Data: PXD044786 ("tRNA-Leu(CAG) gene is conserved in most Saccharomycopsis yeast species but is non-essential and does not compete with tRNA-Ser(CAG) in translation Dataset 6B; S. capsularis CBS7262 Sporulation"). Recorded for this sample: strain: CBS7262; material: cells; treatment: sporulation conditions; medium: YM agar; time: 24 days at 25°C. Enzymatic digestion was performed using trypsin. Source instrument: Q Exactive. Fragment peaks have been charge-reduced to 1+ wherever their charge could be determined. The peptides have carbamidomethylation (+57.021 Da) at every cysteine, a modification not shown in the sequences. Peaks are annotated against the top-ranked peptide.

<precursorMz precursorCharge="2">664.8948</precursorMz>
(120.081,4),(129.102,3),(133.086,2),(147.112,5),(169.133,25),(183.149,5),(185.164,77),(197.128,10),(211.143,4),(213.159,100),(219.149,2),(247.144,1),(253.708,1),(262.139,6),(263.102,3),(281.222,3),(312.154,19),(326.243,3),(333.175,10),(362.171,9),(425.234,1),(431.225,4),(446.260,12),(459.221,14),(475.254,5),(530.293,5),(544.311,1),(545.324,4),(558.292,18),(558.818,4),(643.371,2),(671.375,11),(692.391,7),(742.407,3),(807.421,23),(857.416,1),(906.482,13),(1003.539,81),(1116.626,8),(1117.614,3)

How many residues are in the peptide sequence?
Length: 12 residues.

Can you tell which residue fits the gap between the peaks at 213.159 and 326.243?
gap=113.084; residue=leucine or isoleucine (L/I); residue mass=113.084

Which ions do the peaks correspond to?
147.11: y1; 262.14: y2; 333.18: y3; 446.26: y4; 545.32: y5; 692.39: y6; 807.42: y7; 906.48: y8; 1003.54: y9; 1116.63: y10; 558.82: y10(2+); 213.16: b2; 326.24: b3; 129.10: y1-H2O; 185.16: a2; 169.13: internal PV-CO; 183.15: internal LP-CO; 197.13: internal PV; 211.14: internal LP; 219.15: internal FV-CO; 247.14: internal FV; 263.10: internal DF; 312.15: internal PVD; 362.17: internal VDF; 425.23: internal LPVD; 459.22: internal PVDF; 475.25: internal DFVI; 558.29: internal PVDFV; 671.38: internal PVDFVI; 120.08: F immonium

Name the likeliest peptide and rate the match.
IVLPVDFVIADK
Match probability: 0.99

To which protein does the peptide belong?
Phosphoglycerate kinase (DASC09_031200, A0AAV5QN90, Saccharomycopsis crataegensis), residues 278 to 289.

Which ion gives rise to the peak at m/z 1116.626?
m/z 1116.626: y10, the last 10 residues (LPVDFVIADK), charge 1+.